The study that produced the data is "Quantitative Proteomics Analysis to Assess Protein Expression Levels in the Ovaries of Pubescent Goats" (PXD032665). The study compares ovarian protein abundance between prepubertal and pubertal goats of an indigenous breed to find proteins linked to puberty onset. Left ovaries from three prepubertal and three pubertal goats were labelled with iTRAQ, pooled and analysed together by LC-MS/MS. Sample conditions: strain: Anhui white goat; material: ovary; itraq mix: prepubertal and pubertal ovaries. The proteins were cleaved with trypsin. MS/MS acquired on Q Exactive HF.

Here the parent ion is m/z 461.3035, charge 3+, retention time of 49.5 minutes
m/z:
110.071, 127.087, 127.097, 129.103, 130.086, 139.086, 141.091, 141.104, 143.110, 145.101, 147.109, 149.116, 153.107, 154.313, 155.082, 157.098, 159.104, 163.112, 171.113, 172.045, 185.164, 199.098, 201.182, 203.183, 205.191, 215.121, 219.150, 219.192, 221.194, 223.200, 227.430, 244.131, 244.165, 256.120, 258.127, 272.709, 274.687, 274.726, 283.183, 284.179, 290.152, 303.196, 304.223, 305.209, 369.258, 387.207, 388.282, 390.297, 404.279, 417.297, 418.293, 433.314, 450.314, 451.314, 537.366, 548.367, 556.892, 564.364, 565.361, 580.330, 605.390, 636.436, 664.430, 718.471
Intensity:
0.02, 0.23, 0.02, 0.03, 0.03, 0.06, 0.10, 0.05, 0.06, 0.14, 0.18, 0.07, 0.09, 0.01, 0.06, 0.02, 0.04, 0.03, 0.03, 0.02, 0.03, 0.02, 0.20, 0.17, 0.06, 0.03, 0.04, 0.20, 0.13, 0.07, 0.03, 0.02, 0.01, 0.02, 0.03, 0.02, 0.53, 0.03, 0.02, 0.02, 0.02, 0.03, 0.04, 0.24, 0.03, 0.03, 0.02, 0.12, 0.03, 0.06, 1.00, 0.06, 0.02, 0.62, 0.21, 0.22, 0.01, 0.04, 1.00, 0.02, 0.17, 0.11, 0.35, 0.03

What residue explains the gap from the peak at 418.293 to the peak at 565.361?
That is a gap of 147.068, so it matches phenylalanine (F) (residue mass 147.068).

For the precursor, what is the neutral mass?
Mass (neutral) 1380.889 Da, computed as (m/z − 1.00728) × 3.

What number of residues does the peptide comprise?
Peptide length = 7 residues.

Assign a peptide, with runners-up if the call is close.
1) [+304.2054]-IFVLGPK[+304.2054] (99%)

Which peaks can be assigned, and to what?
127.087,internal GP-CO
155.082,internal GP
171.113,internal LG
274.687,y2^2+
303.196,y3^2+
305.209,whole tag
390.297,a1
418.293,b1
451.314,y1
537.366,a2
548.367,y2
565.361,b2
605.390,y3
636.436,a3
664.430,b3
718.471,y4

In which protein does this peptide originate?
Elongation factor-like GTPase 1 (EFL1, A0A452DMW8), residues 522 to 528 (other genes whose proteins hold it: 1).